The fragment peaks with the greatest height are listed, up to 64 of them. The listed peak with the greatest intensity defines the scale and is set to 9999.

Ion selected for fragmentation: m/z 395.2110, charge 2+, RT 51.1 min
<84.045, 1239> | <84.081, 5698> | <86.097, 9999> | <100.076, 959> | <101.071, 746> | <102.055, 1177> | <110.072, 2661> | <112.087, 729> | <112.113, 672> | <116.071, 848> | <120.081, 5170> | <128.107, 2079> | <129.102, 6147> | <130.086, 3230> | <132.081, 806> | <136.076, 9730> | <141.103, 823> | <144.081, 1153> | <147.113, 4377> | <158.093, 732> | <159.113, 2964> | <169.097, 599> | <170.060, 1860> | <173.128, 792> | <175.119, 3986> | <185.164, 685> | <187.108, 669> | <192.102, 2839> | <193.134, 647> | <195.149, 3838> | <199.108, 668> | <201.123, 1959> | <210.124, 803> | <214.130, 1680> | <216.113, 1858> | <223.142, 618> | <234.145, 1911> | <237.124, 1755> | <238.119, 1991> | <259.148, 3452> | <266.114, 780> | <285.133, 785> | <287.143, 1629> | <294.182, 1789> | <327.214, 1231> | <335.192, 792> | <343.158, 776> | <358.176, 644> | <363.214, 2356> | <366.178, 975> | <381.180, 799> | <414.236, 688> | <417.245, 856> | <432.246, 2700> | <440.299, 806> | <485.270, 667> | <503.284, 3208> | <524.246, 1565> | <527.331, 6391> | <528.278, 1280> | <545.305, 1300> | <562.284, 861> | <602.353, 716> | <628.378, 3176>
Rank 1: [+26.0157]-M[+15.9949]IAPTSK
Posterior probability: 0.85
Alternative assignments: other - 0.15
Mass error: -3.5 ppm | Matched intensity: 38% | Measured neutral mass: 788.407 Da | Residues the ladder does not order: M1-I2
Peak assignments:
<84.045, 1239> (none) | <84.081, 5698> (imm K-NH3) | <86.097, 9999> (imm L/I) | <100.076, 959> (none) | <101.071, 746> (none) | <102.055, 1177> (none) | <110.072, 2661> (none) | <112.087, 729> (none) | <112.113, 672> (none) | <116.071, 848> (none) | <120.081, 5170> (none) | <128.107, 2079> (none) | <129.102, 6147> (y1-H2O) | <130.086, 3230> (y1-NH3) | <132.081, 806> (none) | <136.076, 9730> (none) | <141.103, 823> (none) | <144.081, 1153> (none) | <147.113, 4377> (y1) | <158.093, 732> (none) | <159.113, 2964> (none) | <169.097, 599> (none) | <170.060, 1860> (none) | <173.128, 792> (none) | <175.119, 3986> (none) | <185.164, 685> (none) | <187.108, 669> (none) | <192.102, 2839> (none) | <193.134, 647> (none) | <195.149, 3838> (none) | <199.108, 668> (none) | <201.123, 1959> (none) | <210.124, 803> (none) | <214.130, 1680> (none) | <216.113, 1858> (none) | <223.142, 618> (b2-CH4SO) | <234.145, 1911> (y2) | <237.124, 1755> (none) | <238.119, 1991> (none) | <259.148, 3452> (a2) | <266.114, 780> (none) | <285.133, 785> (none) | <287.143, 1629> (b2) | <294.182, 1789> (b3-CH4SO) | <327.214, 1231> (none) | <335.192, 792> (y3) | <343.158, 776> (none) | <358.176, 644> (none) | <363.214, 2356> (prec-CH4SO²⁺) | <366.178, 975> (none) | <381.180, 799> (none) | <414.236, 688> (y4-H2O) | <417.245, 856> (none) | <432.246, 2700> (y4) | <440.299, 806> (none) | <485.270, 667> (y5-H2O) | <503.284, 3208> (y5) | <524.246, 1565> (none) | <527.331, 6391> (none) | <528.278, 1280> (none) | <545.305, 1300> (none) | <562.284, 861> (none) | <602.353, 716> (none) | <628.378, 3176> (none)

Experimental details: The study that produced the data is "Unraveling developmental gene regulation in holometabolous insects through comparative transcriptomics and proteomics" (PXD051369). The sample comes from Bombyx mori. Sample conditions: material: whole animal; time: egg, freshly laid (white); stage: egg. Proteolytic enzyme: trypsin. Instrument and fragmentation method: Orbitrap Exploris 480, HCD.